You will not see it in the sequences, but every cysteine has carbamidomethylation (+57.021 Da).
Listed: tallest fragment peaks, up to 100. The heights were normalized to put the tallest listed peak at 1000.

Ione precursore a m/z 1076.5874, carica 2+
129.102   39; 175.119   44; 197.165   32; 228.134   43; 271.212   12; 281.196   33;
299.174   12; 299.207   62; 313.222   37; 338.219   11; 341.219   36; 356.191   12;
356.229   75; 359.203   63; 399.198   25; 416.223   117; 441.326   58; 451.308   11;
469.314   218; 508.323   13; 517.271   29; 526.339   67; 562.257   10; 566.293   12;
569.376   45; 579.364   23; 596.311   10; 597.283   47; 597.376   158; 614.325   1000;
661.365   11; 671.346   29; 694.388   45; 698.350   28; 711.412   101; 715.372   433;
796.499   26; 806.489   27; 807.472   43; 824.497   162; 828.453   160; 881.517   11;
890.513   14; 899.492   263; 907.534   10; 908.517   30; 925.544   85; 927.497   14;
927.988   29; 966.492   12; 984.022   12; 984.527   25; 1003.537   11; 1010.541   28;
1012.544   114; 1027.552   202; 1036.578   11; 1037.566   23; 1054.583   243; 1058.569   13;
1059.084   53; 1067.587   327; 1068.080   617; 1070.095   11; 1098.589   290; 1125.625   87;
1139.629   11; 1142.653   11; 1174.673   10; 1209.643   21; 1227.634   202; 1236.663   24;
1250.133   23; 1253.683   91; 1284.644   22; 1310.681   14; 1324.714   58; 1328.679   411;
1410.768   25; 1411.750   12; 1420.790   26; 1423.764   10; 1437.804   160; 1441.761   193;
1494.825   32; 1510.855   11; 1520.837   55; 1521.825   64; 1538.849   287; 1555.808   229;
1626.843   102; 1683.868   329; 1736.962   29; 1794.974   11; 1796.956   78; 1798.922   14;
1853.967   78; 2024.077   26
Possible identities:
  KGLGLGANLTEAQALTPTGPSR | 99%
Elemental formula: C92H158N28O31 | Precursor error: -2.1 ppm | Cleavages seen: 20 of 21 | Protein: G-patch domain and KOW motifs-containing protein (GPKOW, Q92917) | Residues: 201-222 | Observed mass: 2151.160 Da
Assignments: 175.12 -> y1, 228.13 -> int(NL), 271.21 -> a3, 281.20 -> b3-H2O, 299.21 -> b3, 338.22 -> b4-H2O, 341.22 -> int(GLGL), 356.19 -> int(LGAN), 356.23 -> b4, 359.20 -> y3, 399.20 -> y4-NH3, 416.22 -> y4, 451.31 -> b5-H2O, 469.31 -> b5, 508.32 -> b6-H2O, 517.27 -> y5, 526.34 -> b6, 569.38 -> a7, 579.36 -> b7-H2O, 596.31 -> y6-H2O, 597.38 -> b7, 614.33 -> y6, 694.39 -> b8-NH3, 698.35 -> y7-NH3, 711.41 -> b8, 715.37 -> y7, 796.50 -> a9, 806.49 -> b9-H2O, 807.47 -> b9-NH3, 824.50 -> b9, 828.45 -> y8, 899.49 -> y9, 907.53 -> b10-H2O, 908.52 -> b10-NH3, 925.54 -> b10, 927.50 -> y19²⁺, 984.02 -> y20²⁺, 984.53 -> y20²⁺ isotope, 1003.54 -> y21-H2O²⁺, 1012.54 -> y21²⁺, 1027.55 -> y10, 1036.58 -> b11-H2O, 1037.57 -> b11-NH3, 1054.58 -> b11, 1067.59 -> precursor-H2O²⁺, 1068.08 -> precursor-NH3²⁺, 1098.59 -> y11, 1125.63 -> b12, 1227.63 -> y12, 1236.66 -> b13-NH3, 1253.68 -> b13, 1310.68 -> y13-H2O, 1324.71 -> b14, 1328.68 -> y13, 1420.79 -> b15-NH3, 1423.76 -> y14-H2O, 1437.80 -> b15, 1441.76 -> y14, 1510.86 -> a16, 1520.84 -> b16-H2O, 1521.83 -> b16-NH3, 1538.85 -> b16, 1555.81 -> y15, 1626.84 -> y16, 1683.87 -> y17, 1736.96 -> b18, 1796.96 -> y18, 1853.97 -> y19, 2024.08 -> y21

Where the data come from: The sample originates from Homo sapiens. Tandem mass spectra were obtained by HCD.